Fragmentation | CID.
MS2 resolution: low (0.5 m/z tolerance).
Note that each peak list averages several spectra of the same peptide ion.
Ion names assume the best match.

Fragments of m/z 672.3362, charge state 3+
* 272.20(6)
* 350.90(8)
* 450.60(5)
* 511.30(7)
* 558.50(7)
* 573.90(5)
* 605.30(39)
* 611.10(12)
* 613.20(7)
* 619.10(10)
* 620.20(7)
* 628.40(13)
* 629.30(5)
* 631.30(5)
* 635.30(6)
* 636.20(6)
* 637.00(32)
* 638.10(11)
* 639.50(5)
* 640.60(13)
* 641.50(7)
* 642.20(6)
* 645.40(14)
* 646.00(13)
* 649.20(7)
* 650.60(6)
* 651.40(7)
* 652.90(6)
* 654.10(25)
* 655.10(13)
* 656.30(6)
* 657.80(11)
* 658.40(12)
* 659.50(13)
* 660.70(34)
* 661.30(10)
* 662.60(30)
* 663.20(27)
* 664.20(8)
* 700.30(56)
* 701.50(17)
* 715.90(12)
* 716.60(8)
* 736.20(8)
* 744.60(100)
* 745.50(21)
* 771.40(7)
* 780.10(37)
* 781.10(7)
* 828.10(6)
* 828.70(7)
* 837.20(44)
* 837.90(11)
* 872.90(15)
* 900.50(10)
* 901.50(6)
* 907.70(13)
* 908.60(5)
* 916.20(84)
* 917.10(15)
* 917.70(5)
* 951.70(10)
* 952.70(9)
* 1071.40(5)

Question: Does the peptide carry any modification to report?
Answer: No, there is none to report.

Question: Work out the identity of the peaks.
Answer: 700.30 y5 | 350.90 y5²⁺ | 900.50 y7 +SI | 715.90 y12²⁺ | 744.60 y13²⁺ +G | 780.10 y14²⁺ +A | 837.20 y15²⁺ +N | 872.90 y16²⁺ +A | 916.20 y17²⁺ +S | 611.10 y17³⁺ | 951.70 y18²⁺ +A | 272.20 b3 +IAS | 658.40 b14²⁺ | 511.30 b6-NH3 | 901.50 y7 M+1

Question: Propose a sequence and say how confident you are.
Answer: IASANAGSSNEISIPHYQR [confident]

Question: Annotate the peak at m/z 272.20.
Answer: The signal at m/z 272.20 is annotated b3: the first 3 residues (IAS), charge 1+.

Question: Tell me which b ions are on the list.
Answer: b3 and b14.

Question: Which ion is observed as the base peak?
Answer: That peak, m/z 744.60, is y13²⁺: the last 13 residues (GSSNEISIPHYQR), charge 2+.

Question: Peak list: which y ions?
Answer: y5, y7, y12, y13, y14, y15, y16, y17 and y18.